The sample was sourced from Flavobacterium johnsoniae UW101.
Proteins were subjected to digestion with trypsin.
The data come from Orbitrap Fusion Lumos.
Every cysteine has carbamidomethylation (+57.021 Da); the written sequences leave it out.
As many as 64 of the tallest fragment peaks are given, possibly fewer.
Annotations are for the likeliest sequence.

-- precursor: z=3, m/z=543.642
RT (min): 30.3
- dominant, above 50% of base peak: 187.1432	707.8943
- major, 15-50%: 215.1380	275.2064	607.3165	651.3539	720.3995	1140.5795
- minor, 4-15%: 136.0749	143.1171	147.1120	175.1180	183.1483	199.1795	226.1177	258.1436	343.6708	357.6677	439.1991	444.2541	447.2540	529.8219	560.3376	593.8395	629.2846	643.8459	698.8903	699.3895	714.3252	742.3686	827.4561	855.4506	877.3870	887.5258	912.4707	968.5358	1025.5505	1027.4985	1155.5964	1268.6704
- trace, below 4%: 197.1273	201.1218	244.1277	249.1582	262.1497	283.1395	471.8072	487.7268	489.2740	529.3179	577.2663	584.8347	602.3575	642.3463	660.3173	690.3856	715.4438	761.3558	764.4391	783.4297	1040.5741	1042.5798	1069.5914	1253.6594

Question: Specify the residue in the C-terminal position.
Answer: Lysine, symbol K.

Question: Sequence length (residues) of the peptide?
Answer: 14 residues in total.

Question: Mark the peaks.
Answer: 147.1120 y1; 275.2064 y2; 447.2540 y4; 560.3376 y5; 471.8072 y8 2+; 529.3179 y9 2+; 593.8395 y10 2+; 651.3539 y11 2+; 707.8943 y12 2+; 764.4391 y13 2+; 215.1380 b2; 1069.5914 b9; 584.8347 y10-H2O 2+; 642.3463 y11-H2O 2+; 698.8903 y12-H2O 2+; 197.1273 b2-H2O; 187.1432 a2; 244.1277 internal-N[Deamidated]K; 529.8219 y9 2+ isotope; 699.3895 y12-H2O 2+ isotope

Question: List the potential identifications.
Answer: TLIDEDRIILGN[Deamidated]KK
Probability: 0.98

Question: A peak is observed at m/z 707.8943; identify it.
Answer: What appears at m/z 707.8943 is y12 2+, namely the last 12 residues (IDEDRIILGNKK), charge 2+.

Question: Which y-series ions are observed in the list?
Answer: y1, y2, y4, y5, y8, y9, y10, y11, y12 and y13.

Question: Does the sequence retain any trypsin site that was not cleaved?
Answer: 2 left uncut: after R7 and K13.